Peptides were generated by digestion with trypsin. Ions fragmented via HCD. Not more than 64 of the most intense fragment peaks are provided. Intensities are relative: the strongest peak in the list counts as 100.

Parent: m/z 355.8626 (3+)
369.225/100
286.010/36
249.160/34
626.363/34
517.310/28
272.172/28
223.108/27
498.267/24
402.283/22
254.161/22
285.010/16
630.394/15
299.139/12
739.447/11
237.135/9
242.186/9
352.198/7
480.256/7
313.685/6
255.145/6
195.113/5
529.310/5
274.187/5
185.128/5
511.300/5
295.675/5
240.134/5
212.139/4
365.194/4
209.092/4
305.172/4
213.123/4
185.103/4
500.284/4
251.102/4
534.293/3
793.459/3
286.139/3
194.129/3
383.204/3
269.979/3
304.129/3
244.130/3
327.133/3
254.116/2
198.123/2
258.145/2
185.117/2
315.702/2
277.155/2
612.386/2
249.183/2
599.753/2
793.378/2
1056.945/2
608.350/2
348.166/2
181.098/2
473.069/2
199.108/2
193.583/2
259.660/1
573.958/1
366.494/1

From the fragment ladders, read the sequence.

Converting the precursor at m/z 355.8626 (3+) to neutral mass gives 1064.566 Da.

y series, read from the C-terminus, beginning at water plus a proton (19.018):
y2 272.172: +253.154 = a gap (could be P + R, in either order)
y3 369.225: +97.053 = P
y4 498.267: +129.042 = E
y5 626.363: +128.096 = K
y6 739.447: +113.084 = L/I
How far from the last y ion to MH+? 326.13 = maybe Y + Y

From these steps alone: [326.13 Da]LKEP[253.154 Da]. I and L are not distinguished.

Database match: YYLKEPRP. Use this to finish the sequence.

326.13 Da is YY, whose residues add up to 326.127.
253.154 Da is RP, whose residues add up to 253.154.
Total: 1064.565 Da calculated, 1064.566 Da from the precursor.

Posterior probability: 99%
Annotated peaks:
mz,ion
185.12,y3++
240.13,int. KE-H2O
242.19,int. LK
249.16,int. YL-CO
254.16,y2-H2O
255.15,y2-NH3
258.15,int. KE
272.17,y2
277.16,int. YL
299.14,a2
305.17,y5-NH3++
313.69,y5++
327.13,b2
352.20,y3-NH3
365.19,int. EPR-H2O
369.23,y3
383.20,int. EPR
480.26,y4-H2O
498.27,y4
511.30,int. KEPR
534.29,int. YLKE
608.35,y5-H2O
626.36,y5
739.45,y6